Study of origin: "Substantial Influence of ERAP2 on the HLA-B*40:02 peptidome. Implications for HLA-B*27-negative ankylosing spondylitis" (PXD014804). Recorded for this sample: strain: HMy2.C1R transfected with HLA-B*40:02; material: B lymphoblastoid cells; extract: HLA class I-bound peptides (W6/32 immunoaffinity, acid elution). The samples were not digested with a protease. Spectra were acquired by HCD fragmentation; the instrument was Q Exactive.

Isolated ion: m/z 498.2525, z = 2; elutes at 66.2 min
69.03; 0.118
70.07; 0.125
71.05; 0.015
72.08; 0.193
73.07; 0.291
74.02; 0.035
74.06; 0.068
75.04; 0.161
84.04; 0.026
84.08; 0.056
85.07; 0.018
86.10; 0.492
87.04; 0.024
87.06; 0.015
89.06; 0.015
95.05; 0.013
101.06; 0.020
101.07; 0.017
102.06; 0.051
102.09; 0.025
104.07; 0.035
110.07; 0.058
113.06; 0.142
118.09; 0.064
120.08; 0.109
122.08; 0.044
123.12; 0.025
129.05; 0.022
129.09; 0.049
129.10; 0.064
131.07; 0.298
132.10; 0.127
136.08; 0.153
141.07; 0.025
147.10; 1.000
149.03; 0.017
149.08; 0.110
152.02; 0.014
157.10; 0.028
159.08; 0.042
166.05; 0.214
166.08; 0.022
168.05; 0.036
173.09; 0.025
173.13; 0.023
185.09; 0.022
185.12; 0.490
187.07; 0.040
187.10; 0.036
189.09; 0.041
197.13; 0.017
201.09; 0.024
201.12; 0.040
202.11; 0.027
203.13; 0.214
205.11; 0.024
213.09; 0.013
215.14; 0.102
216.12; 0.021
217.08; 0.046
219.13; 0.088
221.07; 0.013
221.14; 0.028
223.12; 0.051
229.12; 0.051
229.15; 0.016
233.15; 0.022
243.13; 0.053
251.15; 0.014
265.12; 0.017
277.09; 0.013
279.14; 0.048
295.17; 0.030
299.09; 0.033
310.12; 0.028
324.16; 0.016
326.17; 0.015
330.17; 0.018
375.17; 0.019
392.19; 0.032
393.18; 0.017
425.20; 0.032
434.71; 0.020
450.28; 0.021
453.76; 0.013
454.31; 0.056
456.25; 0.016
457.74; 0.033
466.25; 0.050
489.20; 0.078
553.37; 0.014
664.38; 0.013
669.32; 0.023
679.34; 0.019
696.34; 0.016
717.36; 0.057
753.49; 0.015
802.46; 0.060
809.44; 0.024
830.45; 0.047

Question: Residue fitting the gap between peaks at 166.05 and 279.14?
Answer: The gap is 113.09, which matches leucine or isoleucine (L/I), residue mass 113.08.

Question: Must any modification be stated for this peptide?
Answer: Yes, it is modified: oxidation on M8.

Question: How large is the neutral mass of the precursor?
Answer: The calculation (m/z − 1.00728) × 2 returns 994.490 Da.

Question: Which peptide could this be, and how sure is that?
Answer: {"GEIRFNLM[Oxidation]": "strong, 90%", "EVARFNLM[Oxidation]": "very weak, 5%"}

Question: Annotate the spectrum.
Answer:
ion	m/z
Imm-E-H2O	84.04
Imm-L/I	86.10
Imm-N	87.06
Imm-E	102.06
Imm-F	120.08
a2	159.08
y1	166.05
b2	187.07
y2-CH4SO	215.14
y2	279.14
y3	393.18
b4	456.25
precursor-CH4SO^2+	466.25
y5	696.34
b6	717.36
a7	802.46
y6	809.44
b7	830.45

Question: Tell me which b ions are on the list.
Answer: b2, b4, b6 and b7.

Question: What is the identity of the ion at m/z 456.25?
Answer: m/z 456.25 corresponds to b4, i.e. the first 4 residues (GEIR), charge 1+.

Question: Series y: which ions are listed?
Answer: y1, y2, y3, y5 and y6.